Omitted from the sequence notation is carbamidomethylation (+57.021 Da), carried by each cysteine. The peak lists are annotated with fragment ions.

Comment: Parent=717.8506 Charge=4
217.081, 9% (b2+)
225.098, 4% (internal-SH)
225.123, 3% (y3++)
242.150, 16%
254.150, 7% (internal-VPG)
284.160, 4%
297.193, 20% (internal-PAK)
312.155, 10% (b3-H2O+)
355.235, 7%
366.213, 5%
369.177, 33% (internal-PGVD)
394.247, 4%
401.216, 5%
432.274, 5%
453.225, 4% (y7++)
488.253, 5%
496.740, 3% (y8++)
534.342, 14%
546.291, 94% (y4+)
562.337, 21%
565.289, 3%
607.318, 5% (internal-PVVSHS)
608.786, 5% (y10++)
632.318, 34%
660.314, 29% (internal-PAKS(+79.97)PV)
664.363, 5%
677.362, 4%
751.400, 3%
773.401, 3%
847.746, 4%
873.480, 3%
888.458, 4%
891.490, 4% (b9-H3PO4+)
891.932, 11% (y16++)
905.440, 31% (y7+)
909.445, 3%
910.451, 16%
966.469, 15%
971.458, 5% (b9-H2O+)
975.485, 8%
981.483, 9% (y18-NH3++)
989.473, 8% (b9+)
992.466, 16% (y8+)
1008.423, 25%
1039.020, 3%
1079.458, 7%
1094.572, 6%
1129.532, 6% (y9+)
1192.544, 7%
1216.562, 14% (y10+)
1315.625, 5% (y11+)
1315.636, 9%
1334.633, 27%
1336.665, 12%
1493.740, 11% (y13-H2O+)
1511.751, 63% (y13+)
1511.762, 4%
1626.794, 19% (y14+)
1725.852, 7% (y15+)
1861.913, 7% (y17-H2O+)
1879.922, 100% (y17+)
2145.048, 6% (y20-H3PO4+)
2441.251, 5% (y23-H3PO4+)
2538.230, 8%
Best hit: ESIPAKS(+79.97)PVPGVDPVVSHSPFDPHHR 0.98
Elemental formula: C125H191N36O40P | Precursor error: -0.8 ppm | Intensity explained: 65% | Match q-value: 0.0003 | Source protein: Nuclear receptor corepressor 1 (NCOR1, O75376) | Position in protein: 1527-1552 | Organism: Homo sapiens | Order taken from the database: E1-S2, I3-V9, P14-V15, P20-D22, H24-R26

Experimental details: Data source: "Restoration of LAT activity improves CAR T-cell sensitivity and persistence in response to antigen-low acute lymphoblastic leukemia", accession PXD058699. In terms of species, the sample is from Homo sapiens. The digest was prepared with trypsin. For these measurements the instrument was Q Exactive HF-X. The peak lists were processed by MaxQuant, which moves fragments of known charge to their 1+ m/z.